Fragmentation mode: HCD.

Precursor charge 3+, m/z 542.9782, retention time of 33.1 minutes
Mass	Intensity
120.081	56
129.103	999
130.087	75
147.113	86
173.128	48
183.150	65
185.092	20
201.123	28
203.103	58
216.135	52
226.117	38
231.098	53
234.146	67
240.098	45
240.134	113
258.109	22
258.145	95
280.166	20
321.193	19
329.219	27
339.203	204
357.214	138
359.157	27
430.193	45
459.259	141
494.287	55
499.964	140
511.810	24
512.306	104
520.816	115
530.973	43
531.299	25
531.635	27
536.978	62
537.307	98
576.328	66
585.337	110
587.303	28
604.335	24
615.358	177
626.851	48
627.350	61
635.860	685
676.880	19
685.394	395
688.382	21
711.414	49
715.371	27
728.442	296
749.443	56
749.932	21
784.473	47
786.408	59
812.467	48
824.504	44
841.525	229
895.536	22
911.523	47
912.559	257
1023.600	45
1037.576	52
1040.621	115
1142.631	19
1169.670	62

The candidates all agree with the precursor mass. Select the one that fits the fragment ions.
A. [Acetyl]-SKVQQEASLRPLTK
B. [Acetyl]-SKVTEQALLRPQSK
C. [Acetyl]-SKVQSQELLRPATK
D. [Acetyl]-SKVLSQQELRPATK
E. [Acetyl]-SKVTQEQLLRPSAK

B - [Acetyl]-SKVTEQALLRPQSK. Totals of matched b and y ions: 7 for A, 19 for B, 7 for C, 6 for D and 10 for E.

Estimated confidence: 0.99
Fragment assignments: 129.103: y1-H2O; 130.087: y1-NH3; 147.113: y1; 173.128: int(VT-CO); 201.123: int(VT); 203.103: int(TE-CO); 216.135: y2-H2O; 226.117: int(PQ); 231.098: int(TE); 234.146: y2; 240.098: int(EQ-H2O); 240.134: b2-H2O; 258.109: int(EQ); 258.145: b2; 329.219: a3; 339.203: b3-H2O; 357.214: b3; 359.157: int(TEQ); 430.193: int(TEQA); 459.259: y4; 499.964: y13+++; 511.810: y9-H2O++; 512.306: y9-NH3++; 520.816: y9++; 536.978: precursor-H2O+++; 537.307: precursor-NH3+++; 576.328: b10-NH3++; 585.337: y10++; 587.303: b5; 615.358: y5; 626.851: y11-H2O++; 627.350: y11-NH3++; 635.860: y11++; 676.880: y12-NH3++; 685.394: y12++; 711.414: y6-NH3; 715.371: b6; 728.442: y6; 749.443: y13++; 786.408: b7; 824.504: y7-NH3; 841.525: y7; 895.536: y8-NH3; 912.559: y8; 1023.600: y9-NH3; 1040.621: y9; 1169.670: y10